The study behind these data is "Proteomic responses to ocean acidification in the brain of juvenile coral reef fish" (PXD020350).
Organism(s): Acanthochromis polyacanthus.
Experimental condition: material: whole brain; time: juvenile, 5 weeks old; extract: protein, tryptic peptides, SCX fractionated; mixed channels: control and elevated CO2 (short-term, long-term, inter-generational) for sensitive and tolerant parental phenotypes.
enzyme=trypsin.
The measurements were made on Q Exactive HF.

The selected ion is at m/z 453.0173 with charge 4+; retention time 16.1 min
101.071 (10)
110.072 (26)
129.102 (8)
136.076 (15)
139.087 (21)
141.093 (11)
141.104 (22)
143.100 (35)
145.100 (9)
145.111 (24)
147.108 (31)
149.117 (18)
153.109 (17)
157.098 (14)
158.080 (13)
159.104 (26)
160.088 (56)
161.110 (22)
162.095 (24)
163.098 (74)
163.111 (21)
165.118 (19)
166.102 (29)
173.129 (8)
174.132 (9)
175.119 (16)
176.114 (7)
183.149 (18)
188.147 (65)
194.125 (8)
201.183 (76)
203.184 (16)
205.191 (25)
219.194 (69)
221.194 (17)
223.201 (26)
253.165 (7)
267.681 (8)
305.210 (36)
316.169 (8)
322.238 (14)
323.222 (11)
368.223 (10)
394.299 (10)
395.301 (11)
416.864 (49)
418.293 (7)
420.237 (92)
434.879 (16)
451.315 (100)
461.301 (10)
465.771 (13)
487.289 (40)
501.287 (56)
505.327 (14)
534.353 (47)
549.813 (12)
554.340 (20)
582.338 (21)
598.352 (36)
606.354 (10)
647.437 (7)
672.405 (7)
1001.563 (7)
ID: [iTRAQ8plex]-DLRPGSAPLM[Oxidation]K[iTRAQ8plex]
Match probability: 99%
Alternatives: n/a
Formula: C65[13C]14H137N21[15N]2O22S | Precursor error: -2.1 ppm | Backbone bonds with an ion: 6 of 10 | Neutral mass: 1808.040 Da
Labelled peaks: 451.315 -> y1 | 420.237 -> b1 | 501.287 -> b7++ | 534.353 -> y2-CH4SO | 305.210 -> intact tag | 598.352 -> y2 | 505.327 -> a2 | 465.771 -> b6++ | 549.813 -> b8++ | 606.354 -> b9++ | 647.437 -> y3-CH4SO | 1001.563 -> b7